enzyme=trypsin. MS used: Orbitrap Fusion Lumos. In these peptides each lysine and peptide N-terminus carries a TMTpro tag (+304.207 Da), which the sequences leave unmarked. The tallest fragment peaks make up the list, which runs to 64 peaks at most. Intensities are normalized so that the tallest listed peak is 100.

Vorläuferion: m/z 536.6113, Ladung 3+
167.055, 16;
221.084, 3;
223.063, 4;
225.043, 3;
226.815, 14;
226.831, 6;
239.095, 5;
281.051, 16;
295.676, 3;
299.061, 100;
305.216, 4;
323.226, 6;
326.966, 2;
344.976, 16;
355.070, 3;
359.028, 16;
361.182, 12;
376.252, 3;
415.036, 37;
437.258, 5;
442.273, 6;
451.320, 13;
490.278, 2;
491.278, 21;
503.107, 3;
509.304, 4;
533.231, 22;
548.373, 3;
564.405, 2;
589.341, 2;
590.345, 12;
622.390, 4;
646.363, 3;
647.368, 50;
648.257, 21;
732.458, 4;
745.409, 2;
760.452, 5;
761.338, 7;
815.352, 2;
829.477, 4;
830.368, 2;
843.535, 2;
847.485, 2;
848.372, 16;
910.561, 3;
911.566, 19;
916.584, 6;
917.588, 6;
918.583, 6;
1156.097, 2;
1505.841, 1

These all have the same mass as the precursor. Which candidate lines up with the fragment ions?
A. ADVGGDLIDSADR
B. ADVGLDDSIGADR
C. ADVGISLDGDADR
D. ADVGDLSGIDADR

ADVGISLDGDADR, candidate C. Matches among the b and y ions: 5 for A, 7 for B, 11 for C and 5 for D.

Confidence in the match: firm
Assigned peaks: 305.22 (tag ion), 361.18 (y3), 376.25 (b1), 491.28 (b2), 533.23 (y5), 590.35 (b3), 647.37 (b4), 648.26 (y6), 732.46 (a5), 760.45 (b5), 761.34 (y7), 829.48 (b6-H2O), 830.37 (y8-H2O), 847.49 (b6), 848.37 (y8)